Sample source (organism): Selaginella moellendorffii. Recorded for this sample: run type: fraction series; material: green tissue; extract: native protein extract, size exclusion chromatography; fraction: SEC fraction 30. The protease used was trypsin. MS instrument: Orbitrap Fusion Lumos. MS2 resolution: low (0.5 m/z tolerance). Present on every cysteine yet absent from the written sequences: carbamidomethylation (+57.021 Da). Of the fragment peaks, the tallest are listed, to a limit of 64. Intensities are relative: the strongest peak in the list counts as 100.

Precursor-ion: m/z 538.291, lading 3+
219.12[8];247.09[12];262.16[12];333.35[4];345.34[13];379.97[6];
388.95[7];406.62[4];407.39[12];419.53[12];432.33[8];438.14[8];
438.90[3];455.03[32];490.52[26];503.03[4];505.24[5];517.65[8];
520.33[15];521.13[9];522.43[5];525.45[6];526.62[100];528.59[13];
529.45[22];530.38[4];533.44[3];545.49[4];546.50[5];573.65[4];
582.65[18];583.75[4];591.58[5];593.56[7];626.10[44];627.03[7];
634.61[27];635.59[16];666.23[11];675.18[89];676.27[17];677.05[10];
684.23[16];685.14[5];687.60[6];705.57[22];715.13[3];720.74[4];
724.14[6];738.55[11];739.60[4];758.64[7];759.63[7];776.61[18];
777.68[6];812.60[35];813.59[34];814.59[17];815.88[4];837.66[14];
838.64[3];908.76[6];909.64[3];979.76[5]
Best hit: FVYGASLVAATTSTPK 99%
PTMs: none
Elemental formula: C74H117N17O23
Theoretical neutral mass: 1611.8508 Da
Intensity explained: 51%
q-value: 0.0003
Precursor neutral mass: 1611.851 Da
Order not shown by the fragments: F1-V2, Y3-L7, T14-K16
Assigned peaks: 345.34 = y3, 388.95 = y8^2, 419.53 = b8^2, 432.33 = y4, 455.03 = b9^2, 490.52 = b10^2, 520.33 = b5-18, 529.45 = y11-18^2, 533.44 = y5, 582.65 = b12-18^2, 591.58 = b12^2, 626.10 = b13-18^2, 634.61 = y6, 675.18 = y14-18^2, 684.23 = y14^2, 687.60 = y7-18, 705.57 = y7, 738.55 = b7, 739.60 = b7 13C, 776.61 = y8, 777.68 = y8 13C, 837.66 = b8, 838.64 = b8 13C, 908.76 = b9, 909.64 = b9 13C, 979.76 = b10